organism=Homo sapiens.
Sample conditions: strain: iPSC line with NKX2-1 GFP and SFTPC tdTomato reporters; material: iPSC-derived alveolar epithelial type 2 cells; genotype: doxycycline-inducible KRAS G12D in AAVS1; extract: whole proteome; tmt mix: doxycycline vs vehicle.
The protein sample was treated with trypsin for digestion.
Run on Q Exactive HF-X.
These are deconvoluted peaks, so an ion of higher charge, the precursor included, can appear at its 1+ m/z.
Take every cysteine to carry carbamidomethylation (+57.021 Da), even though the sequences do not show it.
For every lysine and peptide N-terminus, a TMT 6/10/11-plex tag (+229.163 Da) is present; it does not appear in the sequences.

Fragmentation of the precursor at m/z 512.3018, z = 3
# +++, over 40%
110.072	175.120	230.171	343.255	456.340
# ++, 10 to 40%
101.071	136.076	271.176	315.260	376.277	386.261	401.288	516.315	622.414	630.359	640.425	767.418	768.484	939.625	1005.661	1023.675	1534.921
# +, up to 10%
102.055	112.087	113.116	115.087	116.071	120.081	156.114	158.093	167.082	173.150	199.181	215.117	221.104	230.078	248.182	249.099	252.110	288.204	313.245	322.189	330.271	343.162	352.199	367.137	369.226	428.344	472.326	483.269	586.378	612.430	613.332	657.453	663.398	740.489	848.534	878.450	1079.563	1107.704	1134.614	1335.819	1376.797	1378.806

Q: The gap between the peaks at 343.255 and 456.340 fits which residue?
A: Taking the difference yields 113.085, in agreement with leucine or isoleucine (L/I), residue mass 113.084.

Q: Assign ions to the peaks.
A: 175.120 [y1 +R]; 288.204 [y2 +I]; 401.288 [y3 +I]; 516.315 [y4 +D]; 630.359 [y5 +N]; 767.418 [y6 +H]; 1079.563 [y9 +PSQ]; 343.255 [b1 +L]; 456.340 [b2 +L]; 640.425 [b4 +PS]; 768.484 [b5 +Q]; 1134.614 [b8 +HND]; 158.093 [y1-NH3]; 271.176 [y2-NH3]; 613.332 [y5-NH3]; 878.450 [y7-NH3]; 622.414 [b4-H2O]; 315.260 [a1]; 428.344 [a2]; 612.430 [a4]; 740.489 [a5]; 230.078 [internal ND]; 252.110 [internal HN]; 343.162 [internal NDI]; 367.137 [internal HND]; 101.071 [imm Q]; 110.072 [imm H]; 112.087 [imm R-NH3]; 230.171 [whole tag]

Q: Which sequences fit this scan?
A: LLPSQHNDIIR
How sure: 99%